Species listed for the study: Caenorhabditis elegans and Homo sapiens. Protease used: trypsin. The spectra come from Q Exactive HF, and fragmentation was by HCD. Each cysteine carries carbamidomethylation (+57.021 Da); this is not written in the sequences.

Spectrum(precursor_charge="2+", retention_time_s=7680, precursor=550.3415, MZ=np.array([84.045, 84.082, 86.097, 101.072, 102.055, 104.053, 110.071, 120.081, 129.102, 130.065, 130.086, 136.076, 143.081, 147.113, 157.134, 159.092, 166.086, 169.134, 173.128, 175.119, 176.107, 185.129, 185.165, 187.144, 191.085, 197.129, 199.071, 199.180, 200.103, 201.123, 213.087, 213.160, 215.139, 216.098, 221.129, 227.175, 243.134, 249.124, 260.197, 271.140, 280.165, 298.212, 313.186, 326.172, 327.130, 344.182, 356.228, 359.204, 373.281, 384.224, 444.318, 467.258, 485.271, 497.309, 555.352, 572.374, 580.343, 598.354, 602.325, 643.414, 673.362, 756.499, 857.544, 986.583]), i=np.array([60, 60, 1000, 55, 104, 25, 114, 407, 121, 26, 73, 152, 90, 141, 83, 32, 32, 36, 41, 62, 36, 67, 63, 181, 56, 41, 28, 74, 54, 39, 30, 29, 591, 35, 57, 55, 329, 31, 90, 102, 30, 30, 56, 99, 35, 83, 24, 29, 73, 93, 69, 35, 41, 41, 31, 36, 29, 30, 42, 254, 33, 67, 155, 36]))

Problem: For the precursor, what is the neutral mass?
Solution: Neutral mass = 2 × (m/z − 1.00728) = 1098.668 Da.

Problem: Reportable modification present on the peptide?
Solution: The answer is no.

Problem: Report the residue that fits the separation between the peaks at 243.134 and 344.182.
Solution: The residue mass of threonine (T) is 101.048, which matches the gap of 101.048.

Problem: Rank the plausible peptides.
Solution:
#1 LETIAQALLK, 99%

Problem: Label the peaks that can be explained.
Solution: y1 147.113, y2 260.197, y3 373.281, y4 444.318, y5 572.374, y6 643.414, y7 756.499, y8 857.544, y9 986.583, b2 243.134, b3 344.182, y1-H2O 129.102, y1-NH3 130.086, y5-NH3 555.352, b3-H2O 326.172, a2 215.139, int(IA-CO) 157.134, int(IA) 185.129, int(LL-CO) 199.180, int(AQ) 200.103, int(LL) 227.175, int(AQA) 271.140, int(ALL) 298.212, int(IAQ) 313.186, int(IAQA) 384.224, immonium E-H2O 84.045, immonium K-NH3 84.082, immonium L/I 86.097, immonium Q 101.072, immonium E 102.055

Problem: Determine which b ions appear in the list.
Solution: b2 and b3.